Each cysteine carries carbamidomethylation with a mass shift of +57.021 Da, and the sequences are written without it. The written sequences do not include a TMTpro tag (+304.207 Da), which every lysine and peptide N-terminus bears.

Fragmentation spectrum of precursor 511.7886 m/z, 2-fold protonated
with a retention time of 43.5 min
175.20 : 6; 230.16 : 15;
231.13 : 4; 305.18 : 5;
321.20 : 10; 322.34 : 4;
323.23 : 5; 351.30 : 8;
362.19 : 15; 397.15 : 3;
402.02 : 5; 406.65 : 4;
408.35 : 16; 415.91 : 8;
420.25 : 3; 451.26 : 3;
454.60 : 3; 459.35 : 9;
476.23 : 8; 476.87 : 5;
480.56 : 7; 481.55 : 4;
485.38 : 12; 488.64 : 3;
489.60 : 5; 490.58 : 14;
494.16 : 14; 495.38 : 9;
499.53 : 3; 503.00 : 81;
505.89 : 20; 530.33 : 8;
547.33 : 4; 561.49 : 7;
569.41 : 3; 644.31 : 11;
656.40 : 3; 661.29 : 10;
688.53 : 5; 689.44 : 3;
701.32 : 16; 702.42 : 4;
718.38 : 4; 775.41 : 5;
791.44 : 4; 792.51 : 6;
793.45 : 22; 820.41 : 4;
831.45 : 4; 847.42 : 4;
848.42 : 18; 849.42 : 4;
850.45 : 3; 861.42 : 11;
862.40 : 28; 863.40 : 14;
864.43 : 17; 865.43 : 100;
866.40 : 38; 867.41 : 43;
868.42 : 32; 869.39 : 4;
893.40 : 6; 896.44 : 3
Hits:
1) GPANGFR [0.98]
Modified residues: only the fixed ones | Molecular formula: C39[13C]7H72N12[15N]2O12 | Precursor mass error: -0.3 ppm | Share of listed intensity explained: 27% | Protein match: Caprin-1 (CAPRIN1, Q14444) | Protein positions: 627-633
Assignments:
175.20 y1
305.18 y2-NH3
362.19 b1
459.35 b2
476.23 y4-NH3
503.00 parent-H2O++
530.33 b3
644.31 b4
661.29 y6
701.32 b5
702.42 b5 13C
820.41 a6
831.45 b6-NH3
848.42 b6
849.42 b6 13C

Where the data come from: Species sampled: Homo sapiens. Sample conditions: strain: HEK293; material: streptavidin pulldown of cell lysate; extract: biotinylated proteins (BASU proximity labelling, streptavidin enrichment); mixed conditions: ZIKV sfRNA-BoxB or control RNA motif, Zika virus or mock infection. The proteins had been digested by trypsin. Setup: Q Exactive HF, CID. The fragment scans are low resolution (about ±0.5 m/z).